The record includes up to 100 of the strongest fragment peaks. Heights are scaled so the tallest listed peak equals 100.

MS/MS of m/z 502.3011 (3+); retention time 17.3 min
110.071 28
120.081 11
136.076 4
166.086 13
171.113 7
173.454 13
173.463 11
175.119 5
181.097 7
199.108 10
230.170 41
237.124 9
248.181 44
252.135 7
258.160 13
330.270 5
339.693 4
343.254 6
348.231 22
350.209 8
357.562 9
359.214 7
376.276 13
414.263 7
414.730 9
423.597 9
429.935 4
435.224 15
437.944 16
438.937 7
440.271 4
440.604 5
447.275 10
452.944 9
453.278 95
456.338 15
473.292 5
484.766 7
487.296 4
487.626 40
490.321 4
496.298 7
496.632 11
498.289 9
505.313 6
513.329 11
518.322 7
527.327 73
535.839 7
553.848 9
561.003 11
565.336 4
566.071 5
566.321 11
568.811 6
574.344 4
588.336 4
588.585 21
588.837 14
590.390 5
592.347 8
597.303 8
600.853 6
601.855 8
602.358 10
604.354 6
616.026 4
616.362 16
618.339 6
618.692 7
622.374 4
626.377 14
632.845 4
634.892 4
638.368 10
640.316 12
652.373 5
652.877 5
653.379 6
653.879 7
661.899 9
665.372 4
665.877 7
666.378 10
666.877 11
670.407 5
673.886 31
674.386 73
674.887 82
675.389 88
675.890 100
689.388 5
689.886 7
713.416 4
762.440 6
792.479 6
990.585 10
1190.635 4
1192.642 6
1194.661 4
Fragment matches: y1 +F = 166.086; y2 +A = 237.124; y4 +PT = 435.224; y5 +K[+229.1629] = 792.479; y7 +PT = 990.585; b1 +[+229.1629]-E = 359.214; b2(2+) +R = 258.160; b4 +PT = 713.416; b5(2+) +K[+229.1629] = 535.839; b7(2+) +PT = 634.892; b8(2+) +A = 670.407; y8-NH3(2+) = 565.336; b2-NH3 = 498.289; b5-NH3(2+) = 527.327; b7-NH3(2+) = 626.377; b8-NH3(2+) = 661.899; precursor-H2O(3+) = 496.298; precursor-NH3(3+) = 496.632; immonium F = 120.081; intact tag = 230.170
Match: [+229.1629]-ERPTK[+229.1629]PTAF 0.99
Precursor error: -0.0 ppm | Intensity explained: 19% | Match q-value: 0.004 | Observed mass: 1503.881 Da | Peptide ends: one end was not made by the enzyme | Stretches of unproven order: P3-T4, P6-T7

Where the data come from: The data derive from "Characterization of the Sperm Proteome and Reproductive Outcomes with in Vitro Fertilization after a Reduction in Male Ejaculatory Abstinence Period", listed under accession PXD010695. The analysed material came from Homo sapiens. Proteins were proteolysed with trypsin. The instrument in this experiment was Orbitrap Fusion; ions were fragmented by HCD.